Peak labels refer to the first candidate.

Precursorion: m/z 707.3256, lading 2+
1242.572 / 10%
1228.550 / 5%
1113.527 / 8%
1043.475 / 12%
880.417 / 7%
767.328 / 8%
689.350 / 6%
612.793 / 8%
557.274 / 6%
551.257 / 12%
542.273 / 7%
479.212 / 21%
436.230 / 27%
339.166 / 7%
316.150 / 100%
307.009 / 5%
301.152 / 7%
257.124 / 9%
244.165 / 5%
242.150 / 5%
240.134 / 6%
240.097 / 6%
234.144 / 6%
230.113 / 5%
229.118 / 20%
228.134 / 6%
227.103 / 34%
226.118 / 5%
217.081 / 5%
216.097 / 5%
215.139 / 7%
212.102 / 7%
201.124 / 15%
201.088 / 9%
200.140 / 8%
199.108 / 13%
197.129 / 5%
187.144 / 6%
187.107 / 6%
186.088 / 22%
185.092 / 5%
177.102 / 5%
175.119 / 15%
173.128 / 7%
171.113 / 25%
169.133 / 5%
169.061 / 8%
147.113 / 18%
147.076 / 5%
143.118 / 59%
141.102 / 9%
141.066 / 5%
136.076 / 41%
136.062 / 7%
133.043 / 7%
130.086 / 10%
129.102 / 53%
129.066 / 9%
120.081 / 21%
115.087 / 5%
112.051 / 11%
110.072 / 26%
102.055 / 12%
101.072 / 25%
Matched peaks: [(175.12, "y1"), (767.33, "y6"), (880.42, "y7"), (1043.48, "y8"), (1228.55, "y10"), (186.09, "b2"), (169.06, "b2-NH3"), (101.07, "immonium Q"), (102.06, "immonium E"), (136.08, "immonium Y")]
Likeliest peptide: GQGQYLYDEQGR
How sure: 0.90
PTMs: none
Theoretical neutral mass: 1412.6321 Da
Bonds covered: 5 of 11
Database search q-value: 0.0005
Order not shown by the fragments: G1-Q2, G3-Q4, Y7-G11

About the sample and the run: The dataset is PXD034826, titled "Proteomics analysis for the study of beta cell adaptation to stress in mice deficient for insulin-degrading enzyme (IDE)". The material is from Mus musculus. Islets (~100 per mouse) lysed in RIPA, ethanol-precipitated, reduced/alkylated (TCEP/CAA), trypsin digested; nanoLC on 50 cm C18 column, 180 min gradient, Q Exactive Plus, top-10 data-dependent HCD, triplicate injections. Conditions of this sample: strain: NOD; material: pancreatic islets. The enzyme used for digestion was trypsin. Fragments with a clear isotope pattern were recalculated as singly charged ions.